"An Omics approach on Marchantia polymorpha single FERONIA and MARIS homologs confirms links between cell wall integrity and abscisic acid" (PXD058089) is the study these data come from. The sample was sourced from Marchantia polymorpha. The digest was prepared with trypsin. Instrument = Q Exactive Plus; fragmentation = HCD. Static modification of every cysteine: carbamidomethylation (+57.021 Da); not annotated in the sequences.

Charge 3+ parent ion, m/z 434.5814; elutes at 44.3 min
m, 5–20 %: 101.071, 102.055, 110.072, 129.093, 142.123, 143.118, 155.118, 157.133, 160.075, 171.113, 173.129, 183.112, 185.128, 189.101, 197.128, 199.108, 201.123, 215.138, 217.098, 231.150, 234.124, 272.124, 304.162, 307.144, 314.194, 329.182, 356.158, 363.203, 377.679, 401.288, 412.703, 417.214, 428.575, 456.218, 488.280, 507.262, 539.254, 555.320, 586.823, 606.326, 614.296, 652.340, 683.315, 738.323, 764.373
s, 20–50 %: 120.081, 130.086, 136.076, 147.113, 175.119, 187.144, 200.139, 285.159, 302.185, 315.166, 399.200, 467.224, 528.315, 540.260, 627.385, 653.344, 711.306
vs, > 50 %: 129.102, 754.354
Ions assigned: 175.12 is y1, 401.29 is y3, 627.39 is y5, 314.19 is y5^2, 200.14 is b2, 528.32 is b6, 183.11 is b2-17, 428.58 is precursor-18^3, 102.06 is Imm-E
Peptide candidates:
  KAAVSAM(+15.99)PELLR | 0.90
Modifications: oxidation on M7 | Elemental formula: C56H100N16O17S | Monoisotopic mass: 1300.7173 Da | Precursor mass error: +3.9 ppm | Explained intensity: 18% | Bonds covered: 5 of 11 | Protein match: TOG domain-containing protein (AXG93_1440s1130, A0A176W1X6) | Taxon: Marchantia polymorpha